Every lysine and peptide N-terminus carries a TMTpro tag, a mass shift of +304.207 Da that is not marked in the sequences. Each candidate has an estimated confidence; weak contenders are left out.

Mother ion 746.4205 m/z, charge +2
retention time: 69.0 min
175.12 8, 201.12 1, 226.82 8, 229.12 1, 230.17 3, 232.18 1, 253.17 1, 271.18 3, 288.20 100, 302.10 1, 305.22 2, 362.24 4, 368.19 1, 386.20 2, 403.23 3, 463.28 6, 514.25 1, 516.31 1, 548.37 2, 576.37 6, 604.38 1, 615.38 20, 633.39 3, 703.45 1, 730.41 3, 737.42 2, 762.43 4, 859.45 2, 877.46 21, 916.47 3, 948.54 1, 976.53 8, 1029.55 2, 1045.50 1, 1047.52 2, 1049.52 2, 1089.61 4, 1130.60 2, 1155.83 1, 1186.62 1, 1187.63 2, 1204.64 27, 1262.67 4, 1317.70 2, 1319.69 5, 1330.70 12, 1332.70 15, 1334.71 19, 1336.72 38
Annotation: 175.12: y1 +R | 288.20: y2 +I | 403.23: y3 +D | 516.31: y4 +I | 615.38: y5 +V | 730.41: y6 +D | 859.45: y7 +Q[Deamidated] | 916.47: y8 +G | 1029.55: y9 +L | 1130.60: y10 +T | 362.24: b1 +G | 463.28: b2 +T | 576.37: b3 +L | 633.39: b4 +G | 762.43: b5 +Q[Deamidated] | 877.46: b6 +D | 976.53: b7 +V | 1089.61: b8 +I | 1204.64: b9 +D | 271.18: y2-NH3 | 386.20: y3-NH3 | 1186.62: b9-H2O | 548.37: a3 | 948.54: a7 | 737.42: precursor-H2O²⁺ | 201.12: ID-CO internal | 229.12: ID internal | 302.10: GQ[Deamidated]D internal | 305.22: tag ion | 1187.63: b9-H2O M+1
Best hit: GTLGQ[Deamidated]DVIDIR
Estimated confidence: 99%
Modifications: deamidation on Q5 | Chemical formula: C58[13C]7H111N15[15N]2O22 | Intensity explained: 68% | Bonds covered: 10 of 10 | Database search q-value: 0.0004 | Residues whose order the peaks leave open: none

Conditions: Peptides were produced with trypsin as the protease. What were the spectra measured on? Orbitrap Fusion Lumos.